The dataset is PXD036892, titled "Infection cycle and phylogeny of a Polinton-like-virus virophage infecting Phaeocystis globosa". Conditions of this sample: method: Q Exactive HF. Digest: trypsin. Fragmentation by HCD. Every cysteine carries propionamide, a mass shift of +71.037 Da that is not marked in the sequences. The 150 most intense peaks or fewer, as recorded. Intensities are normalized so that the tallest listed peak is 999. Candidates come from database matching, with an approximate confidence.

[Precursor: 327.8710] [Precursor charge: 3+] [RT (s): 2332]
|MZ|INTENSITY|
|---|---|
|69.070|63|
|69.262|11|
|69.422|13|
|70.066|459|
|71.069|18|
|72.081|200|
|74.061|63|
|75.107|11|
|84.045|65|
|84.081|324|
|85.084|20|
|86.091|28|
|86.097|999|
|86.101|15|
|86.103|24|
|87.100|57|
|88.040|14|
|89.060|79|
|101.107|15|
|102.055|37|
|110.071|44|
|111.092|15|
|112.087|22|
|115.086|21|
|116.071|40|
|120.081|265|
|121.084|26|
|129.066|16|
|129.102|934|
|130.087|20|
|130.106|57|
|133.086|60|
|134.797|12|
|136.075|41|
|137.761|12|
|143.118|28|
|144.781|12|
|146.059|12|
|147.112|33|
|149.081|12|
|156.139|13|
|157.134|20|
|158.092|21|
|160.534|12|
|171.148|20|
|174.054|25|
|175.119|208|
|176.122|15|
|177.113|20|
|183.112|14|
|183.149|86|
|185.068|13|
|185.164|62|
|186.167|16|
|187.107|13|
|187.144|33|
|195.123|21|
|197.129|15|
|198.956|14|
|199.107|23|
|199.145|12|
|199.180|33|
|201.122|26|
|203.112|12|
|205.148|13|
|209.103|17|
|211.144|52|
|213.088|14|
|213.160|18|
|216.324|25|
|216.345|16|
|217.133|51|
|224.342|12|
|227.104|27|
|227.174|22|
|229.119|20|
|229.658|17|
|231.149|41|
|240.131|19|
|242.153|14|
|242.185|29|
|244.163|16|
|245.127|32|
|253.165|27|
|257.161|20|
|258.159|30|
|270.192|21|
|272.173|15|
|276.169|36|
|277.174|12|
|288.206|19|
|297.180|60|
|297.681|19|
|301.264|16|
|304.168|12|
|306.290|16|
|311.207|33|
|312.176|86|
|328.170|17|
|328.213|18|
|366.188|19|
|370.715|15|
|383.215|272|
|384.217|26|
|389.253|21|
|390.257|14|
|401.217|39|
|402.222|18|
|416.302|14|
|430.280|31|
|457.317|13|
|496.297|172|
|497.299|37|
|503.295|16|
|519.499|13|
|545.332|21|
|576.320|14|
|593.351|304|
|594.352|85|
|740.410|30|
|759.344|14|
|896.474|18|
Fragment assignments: 86.097 -> Imm-L/I; 70.066 -> Imm-P; 84.081 -> Imm-K-NH3; 593.351 -> y5; 383.215 -> y3; 120.081 -> Imm-F; 175.119 -> y1; 496.297 -> y4; 183.149 -> int PL-CO; 312.176 -> y2; 594.352 -> y5+i; 297.180 -> y5^2; 87.100 -> Imm-L/I+i; 211.144 -> int PL; 217.133 -> int FP-CO; 110.071 -> Imm-H; 497.299 -> y4+i; 276.169 -> int KF; 245.127 -> int FP; 740.410 -> y6; 242.185 -> b2; 121.084 -> Imm-F+i; 384.217 -> y3+i; 112.087 -> Imm-R-NH3; 158.092 -> y1-NH3; 389.253 -> b3; 85.084 -> Imm-K-NH3+i; 297.681 -> y5^2+i; 366.188 -> y3-NH3; 71.069 -> Imm-P+i; 209.103 -> int AH; 370.715 -> y6^2; 176.122 -> y1+i; 101.107 -> Imm-K; 576.320 -> y5-NH3; 277.174 -> int KF+i
Peptide call: IKFPLAHR
Posterior probability: 0.98
Modifications: none | Formula: C47H76N14O9 | Matched intensity: 56% | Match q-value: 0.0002 | Observed mass: 980.591 Da